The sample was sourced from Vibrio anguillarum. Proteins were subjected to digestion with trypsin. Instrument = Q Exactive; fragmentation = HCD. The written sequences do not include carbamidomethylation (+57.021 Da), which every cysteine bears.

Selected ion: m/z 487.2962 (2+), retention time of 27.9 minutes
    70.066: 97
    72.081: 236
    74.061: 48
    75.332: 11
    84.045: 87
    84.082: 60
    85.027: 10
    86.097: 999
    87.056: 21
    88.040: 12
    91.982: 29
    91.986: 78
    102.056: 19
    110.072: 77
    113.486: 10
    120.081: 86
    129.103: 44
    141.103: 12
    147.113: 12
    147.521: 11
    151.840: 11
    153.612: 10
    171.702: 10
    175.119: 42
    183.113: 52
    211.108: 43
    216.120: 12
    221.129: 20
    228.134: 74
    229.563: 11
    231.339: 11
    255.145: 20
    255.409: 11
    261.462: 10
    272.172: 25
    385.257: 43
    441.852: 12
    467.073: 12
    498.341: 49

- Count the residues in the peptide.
  8 amino acid residues.

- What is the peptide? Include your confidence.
  LNTFLLPR
Reliability: confident, 98%

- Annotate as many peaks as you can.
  [(70.066, "immonium P"), (74.061, "immonium T"), (86.097, "immonium L/I"), (87.056, "immonium N"), (120.081, "immonium F"), (175.119, "y1"), (211.108, "b2-NH3"), (228.134, "b2"), (255.145, "y2-NH3"), (272.172, "y2"), (385.257, "y3"), (498.341, "y4")]

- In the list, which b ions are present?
  b2.

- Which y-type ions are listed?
  y1, y2, y3 and y4.